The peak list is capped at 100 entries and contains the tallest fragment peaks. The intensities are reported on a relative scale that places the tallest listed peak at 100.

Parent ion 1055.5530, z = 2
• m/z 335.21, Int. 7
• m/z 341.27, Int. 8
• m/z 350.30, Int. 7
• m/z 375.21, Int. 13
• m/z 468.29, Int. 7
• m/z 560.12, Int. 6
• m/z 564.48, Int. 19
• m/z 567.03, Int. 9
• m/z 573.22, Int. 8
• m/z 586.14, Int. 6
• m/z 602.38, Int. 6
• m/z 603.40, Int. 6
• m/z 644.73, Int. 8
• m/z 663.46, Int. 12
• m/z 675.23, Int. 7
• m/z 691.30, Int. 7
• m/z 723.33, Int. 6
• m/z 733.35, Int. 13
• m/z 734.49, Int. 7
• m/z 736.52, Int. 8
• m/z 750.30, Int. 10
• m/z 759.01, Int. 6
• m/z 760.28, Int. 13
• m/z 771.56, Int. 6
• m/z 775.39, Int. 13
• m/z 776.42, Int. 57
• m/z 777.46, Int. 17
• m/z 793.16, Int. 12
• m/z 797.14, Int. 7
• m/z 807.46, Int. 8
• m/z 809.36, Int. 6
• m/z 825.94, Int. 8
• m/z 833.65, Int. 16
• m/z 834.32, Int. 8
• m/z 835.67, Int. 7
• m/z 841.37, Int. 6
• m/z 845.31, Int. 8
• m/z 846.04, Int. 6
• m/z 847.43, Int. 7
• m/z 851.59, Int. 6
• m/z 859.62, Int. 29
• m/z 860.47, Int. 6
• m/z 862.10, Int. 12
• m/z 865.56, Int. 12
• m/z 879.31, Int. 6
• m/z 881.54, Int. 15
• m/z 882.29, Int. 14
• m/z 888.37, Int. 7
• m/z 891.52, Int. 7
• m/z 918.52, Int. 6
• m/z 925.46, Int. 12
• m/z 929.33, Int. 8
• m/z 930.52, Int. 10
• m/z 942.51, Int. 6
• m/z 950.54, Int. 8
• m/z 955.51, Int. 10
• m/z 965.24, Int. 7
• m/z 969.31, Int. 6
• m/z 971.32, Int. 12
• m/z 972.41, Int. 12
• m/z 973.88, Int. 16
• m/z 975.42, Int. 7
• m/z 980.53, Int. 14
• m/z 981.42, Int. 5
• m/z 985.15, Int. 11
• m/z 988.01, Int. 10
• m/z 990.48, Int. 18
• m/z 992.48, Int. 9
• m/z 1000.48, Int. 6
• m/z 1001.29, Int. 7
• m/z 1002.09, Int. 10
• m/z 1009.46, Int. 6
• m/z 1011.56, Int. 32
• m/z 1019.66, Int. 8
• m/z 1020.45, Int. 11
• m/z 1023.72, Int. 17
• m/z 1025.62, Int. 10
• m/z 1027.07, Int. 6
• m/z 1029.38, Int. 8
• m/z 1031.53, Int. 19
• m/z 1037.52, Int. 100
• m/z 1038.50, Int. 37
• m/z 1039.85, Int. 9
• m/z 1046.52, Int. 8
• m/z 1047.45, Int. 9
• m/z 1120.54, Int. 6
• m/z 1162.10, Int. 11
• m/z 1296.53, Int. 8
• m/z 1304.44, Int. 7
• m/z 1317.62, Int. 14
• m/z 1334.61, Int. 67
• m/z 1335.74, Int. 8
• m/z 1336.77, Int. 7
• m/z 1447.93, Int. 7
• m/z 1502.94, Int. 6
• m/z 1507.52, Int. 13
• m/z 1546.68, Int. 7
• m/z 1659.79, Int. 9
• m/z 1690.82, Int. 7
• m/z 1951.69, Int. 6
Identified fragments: 564.48 -> y2 +LK[TMTpro] | 776.42 -> y4 +PD | 891.52 -> y5 +D | 990.48 -> y6 +V | 1447.93 -> y9 +YFF | 1690.82 -> y11 +NE | 846.04 -> y11++ | 663.46 -> b3 +[TMTpro]-DNE | 1120.54 -> b6 +YFF | 1334.61 -> b8 +VD | 1546.68 -> b10 +PD | 1659.79 -> b11 +L | 809.36 -> b4-NH3 | 955.51 -> b5-H2O | 1317.62 -> b8-NH3 | 1046.52 -> precursor-H2O++ | 777.46 -> y4 isotope | 1335.74 -> b8 isotope
Best match: [TMTpro]-DNEYFFVDPDLK[TMTpro]
Estimated probability: 99%
Mods: a TMTpro tag on the N-terminus and a TMTpro tag on K12
Chemical formula: C86[13C]14H146N16[15N]4O29
Calculated mass: 2109.0916 Da
Precursor error: -0.1 ppm
Explained intensity: 24%
Cleavages seen: 7 of 11
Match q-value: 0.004
Protein match: Tyrosine-protein phosphatase non-receptor type 13 (PTPN13, Q12923)
Location: 620-631

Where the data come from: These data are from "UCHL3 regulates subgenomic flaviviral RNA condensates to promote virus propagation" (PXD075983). Derived from Homo sapiens. Experimental condition: strain: HEK293; material: streptavidin pulldown of cell lysate; extract: biotinylated proteins (BASU proximity labelling, streptavidin enrichment); mixed conditions: ZIKV sfRNA-BoxB or control RNA motif, Zika virus or mock infection. Digestion of the proteins employed trypsin. Recorded with CID fragmentation (instrument: Q Exactive HF). Fragment masses are of low resolution, good to about 0.5 m/z.